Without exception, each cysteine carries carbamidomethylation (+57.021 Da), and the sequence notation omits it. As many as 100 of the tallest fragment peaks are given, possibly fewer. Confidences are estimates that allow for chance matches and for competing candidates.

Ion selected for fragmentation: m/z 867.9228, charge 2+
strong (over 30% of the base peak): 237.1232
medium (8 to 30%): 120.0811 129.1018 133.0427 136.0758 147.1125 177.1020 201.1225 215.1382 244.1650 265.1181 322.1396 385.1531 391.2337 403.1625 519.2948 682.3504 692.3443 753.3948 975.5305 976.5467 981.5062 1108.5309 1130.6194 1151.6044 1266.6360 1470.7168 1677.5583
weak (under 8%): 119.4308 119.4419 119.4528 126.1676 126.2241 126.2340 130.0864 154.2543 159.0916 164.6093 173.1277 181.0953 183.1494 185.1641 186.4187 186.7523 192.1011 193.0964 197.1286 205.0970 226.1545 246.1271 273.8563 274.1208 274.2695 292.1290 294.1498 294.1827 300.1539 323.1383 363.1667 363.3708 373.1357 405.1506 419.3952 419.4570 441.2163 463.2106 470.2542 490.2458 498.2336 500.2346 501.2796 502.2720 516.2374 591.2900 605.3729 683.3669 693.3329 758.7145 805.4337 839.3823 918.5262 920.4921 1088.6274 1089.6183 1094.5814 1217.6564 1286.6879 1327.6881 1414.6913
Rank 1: TYGFDGLDLAYQFPK (prob. 0.99)
Monoisotopic mass: 1733.8301 Da
Matched intensity: 59%
Protein match: Chitinase-like protein Idgf2 (Idgf2, Q9V3D4)
Location: 141-155
Organism: Drosophila melanogaster
Observed mass: 1733.831 Da
Residues whose order the peaks leave open: T1-Y2, D8-L9
Interpreted peaks:
m/z 237.1232: a2
m/z 265.1181: b2
m/z 136.0758: imm. Y
m/z 981.5062: y8
m/z 244.1650: y2
m/z 322.1396: b3
m/z 120.0811: imm. F
m/z 1470.7168: y13
m/z 391.2337: y3
m/z 1151.6044: y10
m/z 753.3948: y6
m/z 1266.6360: y11
m/z 682.3504: y5
m/z 147.1125: y1
m/z 177.1020: internal GF-CO
m/z 129.1018: y1-H2O
m/z 519.2948: y4
m/z 130.0864: y1-NH3
m/z 294.1498: a3
m/z 1094.5814: y9
m/z 292.1290: internal YQ
m/z 502.2720: y4-NH3
m/z 300.1539: internal DLA
m/z 226.1545: y2-H2O
m/z 205.0970: internal GF
m/z 363.1667: internal AYQ
m/z 501.2796: y4-H2O
Likely interfering peptide: ELCIELGLITTDEVK [z=2] - b3 403.1625, y6 692.3443, y7 805.4337, y9 975.5305, y11 1217.6564

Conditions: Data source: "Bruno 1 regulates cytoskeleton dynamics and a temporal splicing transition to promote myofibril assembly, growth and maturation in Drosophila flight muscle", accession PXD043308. The analysed material came from Drosophila melanogaster. Digestion protease: trypsin. Note that the data were acquired on Q Exactive HF with HCD fragmentation.